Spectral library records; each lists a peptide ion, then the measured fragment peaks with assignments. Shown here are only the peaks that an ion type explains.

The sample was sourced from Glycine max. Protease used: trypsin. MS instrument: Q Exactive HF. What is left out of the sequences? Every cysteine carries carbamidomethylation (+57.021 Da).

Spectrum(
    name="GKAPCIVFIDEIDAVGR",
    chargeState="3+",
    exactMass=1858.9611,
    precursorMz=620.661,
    mz_array=np.array([1134.575, 987.517, 874.426, 873.471, 759.403, 726.399, 630.360, 627.326, 517.271, 470.246, 402.246, 371.175, 358.162, 331.209, 329.126, 300.156, 261.160, 258.090, 257.160, 245.076, 233.164, 232.140, 229.118, 228.134, 217.080, 215.114, 201.123, 200.139, 186.123, 175.119, 171.112, 157.096, 143.118, 129.102]),
    intensity_array=np.array([7, 23, 68, 20, 23, 24, 43, 24, 100, 6, 70, 19, 6, 16, 7, 6, 17, 25, 6, 19, 25, 18, 15, 6, 7, 14, 16, 6, 15, 36, 7, 7, 13, 63]),
    ann=["y_10", "y_9", "y_8", "b_8", "y_7", "b_7", "y_6", "b_6", "y_5", "internal PCIV", "y_4", "internal PCI", "internal IDE", "y_3", "internal APC", "internal IDA", "internal FI", "internal PC", "b_3", "internal DE", "internal FI-CO", "y_2", "internal ID", "internal AVG", "internal DE-CO", "y_2-NH3", "internal ID-CO", "internal KA", "b_2", "y_1", "internal AV", "internal VG", "internal AV-CO", "internal VG-CO"]
)
Assignment confidence: very high

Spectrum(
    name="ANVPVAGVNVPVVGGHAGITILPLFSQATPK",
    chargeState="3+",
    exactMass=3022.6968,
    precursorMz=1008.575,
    mz_array=np.array([2103.206, 1808.005, 1693.974, 1485.865, 1370.270, 1315.762, 1236.703, 1214.717, 1158.656, 1101.633, 1052.103, 988.546, 631.343, 552.318, 547.298, 538.298, 481.277, 382.209, 370.210, 353.219, 345.214, 342.177, 325.187, 296.196, 285.156, 271.140, 268.165, 257.160, 244.165, 226.155, 214.118, 211.144]),
    intensity_array=np.array([36, 25, 9, 36, 9, 39, 11, 17, 14, 45, 38, 100, 15, 10, 14, 34, 9, 13, 9, 10, 14, 14, 42, 11, 35, 23, 58, 10, 50, 10, 13, 12]),
    ann=["y_21", "y_18", "y_16", "y_14", "y_28^2", "y_12", "y_25^2", "y_11", "y_23^2", "y_10", "y_21^2", "y_9", "y_6", "b_6", "internal PVVGGH", "internal PVAGVN", "b_5", "b_4", "internal GVNV", "internal PVVG", "y_3", "internal AGVN", "internal PVAG", "internal VPV", "b_3", "internal GVN", "internal PVA", "a_3", "y_2", "y_2-H2O", "internal NV", "internal LP"]
)
Assignment confidence: very high